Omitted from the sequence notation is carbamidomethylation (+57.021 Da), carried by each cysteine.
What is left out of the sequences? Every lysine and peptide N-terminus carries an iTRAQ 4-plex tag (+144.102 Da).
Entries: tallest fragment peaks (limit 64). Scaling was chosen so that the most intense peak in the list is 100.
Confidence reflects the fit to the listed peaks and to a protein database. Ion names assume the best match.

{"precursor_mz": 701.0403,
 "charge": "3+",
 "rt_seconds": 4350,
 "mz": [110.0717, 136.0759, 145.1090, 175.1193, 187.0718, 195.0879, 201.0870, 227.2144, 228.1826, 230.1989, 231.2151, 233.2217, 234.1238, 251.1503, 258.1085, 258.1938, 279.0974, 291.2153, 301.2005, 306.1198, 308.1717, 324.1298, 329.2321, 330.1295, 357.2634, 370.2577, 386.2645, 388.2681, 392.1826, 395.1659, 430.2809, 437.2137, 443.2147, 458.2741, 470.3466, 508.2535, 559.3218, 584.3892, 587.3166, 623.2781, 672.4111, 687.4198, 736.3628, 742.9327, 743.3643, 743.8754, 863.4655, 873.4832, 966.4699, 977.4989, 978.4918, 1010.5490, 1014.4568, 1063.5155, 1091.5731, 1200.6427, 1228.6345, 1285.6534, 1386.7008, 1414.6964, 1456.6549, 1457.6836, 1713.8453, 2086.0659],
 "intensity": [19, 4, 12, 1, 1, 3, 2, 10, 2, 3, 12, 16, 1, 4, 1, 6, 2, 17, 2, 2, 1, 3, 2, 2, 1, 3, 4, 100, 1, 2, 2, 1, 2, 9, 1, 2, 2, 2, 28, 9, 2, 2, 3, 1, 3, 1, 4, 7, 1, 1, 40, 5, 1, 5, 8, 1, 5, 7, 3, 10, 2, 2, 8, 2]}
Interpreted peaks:
m/z 291.2153: y1+
m/z 388.2681: y2+
m/z 687.4198: y5+
m/z 873.4832: y7+
m/z 1010.5490: y8+
m/z 258.1938: b1+
m/z 329.2321: b2+
m/z 458.2741: b3+
m/z 587.3166: b4+
m/z 863.4655: b6+
m/z 978.4918: b7+
m/z 1091.5731: b8+
m/z 1228.6345: b9+
m/z 1285.6534: b10+
m/z 1414.6964: b11+
m/z 743.3643: b12++
m/z 1713.8453: b14+
m/z 370.2577: y2-H2O+
m/z 230.1989: a1+
m/z 430.2809: a3+
m/z 559.3218: a4+
m/z 1200.6427: a9+
m/z 1386.7008: a11+
m/z 187.0718: int. GE
m/z 195.0879: int. HG
m/z 201.0870: int. AE
m/z 251.1503: int. LH
m/z 258.1085: int. GEA
m/z 279.0974: int. YD
m/z 306.1198: int. HGE-H2O
m/z 308.1717: int. LHG
m/z 324.1298: int. HGE
m/z 330.1295: int. AEE
m/z 392.1826: int. LYD
m/z 395.1659: int. HGEA
m/z 437.2137: int. LHGE
m/z 443.2147: int. AEEL
m/z 110.0717: immonium H
m/z 136.0759: immonium Y
m/z 145.1090: intact tag
Interpretation: IAEELYDLHGEAIDPK (very high, 99%)
Modified residues: only the fixed ones
Theoretical neutral mass: 2100.0983 Da
Mass error: +0.4 ppm
Bonds covered: 13 of 15
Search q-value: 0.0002
Residues the ladder does not order: L5-Y6, I13-D14

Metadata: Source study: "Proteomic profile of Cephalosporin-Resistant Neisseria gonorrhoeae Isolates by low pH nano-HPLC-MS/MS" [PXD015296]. The sample comes from Neisseria gonorrhoeae. Conditions of this sample: material: cells; medium: GC agar; time: 20 h growth; extract: whole-cell lysate, tryptic peptides; itraq channels: reference strain ATCC 49226 (114) and three cephalosporin-resistant clinical isolates (115, 116, 117). The enzyme used for digestion was trypsin. The data come from Q Exactive.